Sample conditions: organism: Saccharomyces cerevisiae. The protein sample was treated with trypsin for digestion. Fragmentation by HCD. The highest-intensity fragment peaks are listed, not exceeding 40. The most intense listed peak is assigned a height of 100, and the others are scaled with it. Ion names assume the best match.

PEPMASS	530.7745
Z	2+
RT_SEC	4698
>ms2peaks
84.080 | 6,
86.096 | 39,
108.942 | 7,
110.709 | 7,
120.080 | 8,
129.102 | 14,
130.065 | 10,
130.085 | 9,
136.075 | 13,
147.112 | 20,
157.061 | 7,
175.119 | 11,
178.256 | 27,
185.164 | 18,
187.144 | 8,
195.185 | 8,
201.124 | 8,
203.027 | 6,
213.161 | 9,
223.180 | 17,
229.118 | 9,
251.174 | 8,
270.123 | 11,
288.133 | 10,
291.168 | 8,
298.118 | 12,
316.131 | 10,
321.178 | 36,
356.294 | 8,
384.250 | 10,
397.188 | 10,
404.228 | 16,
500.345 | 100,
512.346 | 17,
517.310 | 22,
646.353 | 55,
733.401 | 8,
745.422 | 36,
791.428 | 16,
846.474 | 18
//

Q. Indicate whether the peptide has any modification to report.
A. Negative.

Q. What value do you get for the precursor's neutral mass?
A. (m/z − 1.00728) × 2 = 1059.534 Da.

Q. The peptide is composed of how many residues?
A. Peptide length = 8 residues.

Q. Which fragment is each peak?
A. y5 at 646.35 | imm L/I at 86.10 | y6 at 745.42 | y4 at 517.31 | y3 at 404.23 | b2-H2O at 298.12 | y1 at 175.12 | a2 at 288.13 | b3-H2O at 397.19 | b2 at 316.13

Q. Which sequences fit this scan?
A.
- EWVELQTR (0.99)

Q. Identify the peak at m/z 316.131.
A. m/z 316.131 = b2; the first 2 residues (EW), charge 1+.